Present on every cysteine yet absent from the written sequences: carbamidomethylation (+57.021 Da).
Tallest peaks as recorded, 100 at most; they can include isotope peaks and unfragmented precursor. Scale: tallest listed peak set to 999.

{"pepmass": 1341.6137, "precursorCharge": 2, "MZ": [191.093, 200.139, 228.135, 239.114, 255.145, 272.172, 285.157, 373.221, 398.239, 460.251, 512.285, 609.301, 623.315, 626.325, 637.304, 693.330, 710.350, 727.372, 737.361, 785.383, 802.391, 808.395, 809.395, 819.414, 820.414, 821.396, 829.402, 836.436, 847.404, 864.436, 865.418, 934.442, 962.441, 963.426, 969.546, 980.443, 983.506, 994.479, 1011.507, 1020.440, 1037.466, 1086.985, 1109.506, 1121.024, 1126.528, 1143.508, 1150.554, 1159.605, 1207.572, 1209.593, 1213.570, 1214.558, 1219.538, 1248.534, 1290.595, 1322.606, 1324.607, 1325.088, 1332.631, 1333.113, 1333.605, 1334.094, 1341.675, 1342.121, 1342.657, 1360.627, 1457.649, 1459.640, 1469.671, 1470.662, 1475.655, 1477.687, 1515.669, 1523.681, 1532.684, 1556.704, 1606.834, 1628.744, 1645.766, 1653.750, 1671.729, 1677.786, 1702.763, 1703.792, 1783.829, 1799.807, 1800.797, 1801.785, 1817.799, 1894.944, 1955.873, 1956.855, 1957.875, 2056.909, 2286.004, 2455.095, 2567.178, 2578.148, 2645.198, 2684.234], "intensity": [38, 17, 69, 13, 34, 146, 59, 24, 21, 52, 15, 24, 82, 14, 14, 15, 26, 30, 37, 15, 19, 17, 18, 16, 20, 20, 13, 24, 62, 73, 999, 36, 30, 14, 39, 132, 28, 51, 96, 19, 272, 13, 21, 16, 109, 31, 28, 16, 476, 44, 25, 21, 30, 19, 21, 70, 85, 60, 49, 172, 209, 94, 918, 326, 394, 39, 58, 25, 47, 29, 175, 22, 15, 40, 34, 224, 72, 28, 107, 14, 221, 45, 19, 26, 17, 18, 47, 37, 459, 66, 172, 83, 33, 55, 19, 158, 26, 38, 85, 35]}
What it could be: {"NLGLNNTHFDSFDGIGN(deam)GANYSTPR": 0.99}
PTMs: deamidation on N17; Molecular formula: C115H168N34O41; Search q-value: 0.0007; Order not fixed by the main ion series: N1-L2, P24-R25
Annotation: 272.172 (y2 +PR); 373.221 (y3 +T); 460.251 (y4 +S); 623.315 (y5 +Y); 737.361 (y6 +N); 808.395 (y7 +A); 865.418 (y8 +G); 980.443 (y9 +N(deam)); 1037.466 (y10 +G); 1150.554 (y11 +I); 1207.572 (y12 +G); 1322.606 (y13 +D); 1469.671 (y14 +F); 1556.704 (y15 +S); 1671.729 (y16 +D); 1955.873 (y18 +HF); 2056.909 (y19 +T); 2455.095 (y23); 228.135 (b2 +NL); 285.157 (b3 +G); 398.239 (b4 +L); 512.285 (b5 +N); 626.325 (b6 +N); 727.372 (b7 +T); 864.436 (b8 +H); 1011.507 (b9 +F); 1126.528 (b10 +D); 1213.570 (b11 +S); 1360.627 (b12 +F); 1475.655 (b13 +D); 1532.684 (b14 +G); 1645.766 (b15 +I); 1702.763 (b16 +G); 1817.799 (b17 +N(deam)); 255.145 (y2-NH3); 962.441 (y9-H2O); 963.426 (y9-NH3); 1020.440 (y10-NH3); 1219.538 (y23-NH3++); 609.301 (b6-NH3); 710.350 (b7-NH3); 847.404 (b8-NH3); 994.479 (b9-NH3); 1109.506 (b10-NH3); 1457.649 (b13-H2O); 1515.669 (b14-NH3); 1628.744 (b15-NH3); 1799.807 (b17-H2O); 1800.797 (b17-NH3); 200.139 (a2); 836.436 (a8); 983.506 (a9); 1332.631 (a12); 1333.113 (parent-NH3++); 239.114 (int. TH); 809.395 (y7 isotope); 1333.605 (parent-NH3++ isotope); 1470.662 (y14 isotope); 1801.785 (b17-NH3 isotope)

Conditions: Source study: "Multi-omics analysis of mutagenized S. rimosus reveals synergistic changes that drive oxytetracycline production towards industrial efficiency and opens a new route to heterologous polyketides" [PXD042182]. Sample species: Streptomyces rimosus subsp. rimosus. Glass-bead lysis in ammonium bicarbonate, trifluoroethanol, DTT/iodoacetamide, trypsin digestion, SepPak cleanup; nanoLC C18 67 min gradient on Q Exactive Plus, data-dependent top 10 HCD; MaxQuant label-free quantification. Experimental condition: material: cells. Proteolysis was carried out with trypsin. These are deconvoluted peaks, so an ion of higher charge, the precursor included, can appear at its 1+ m/z.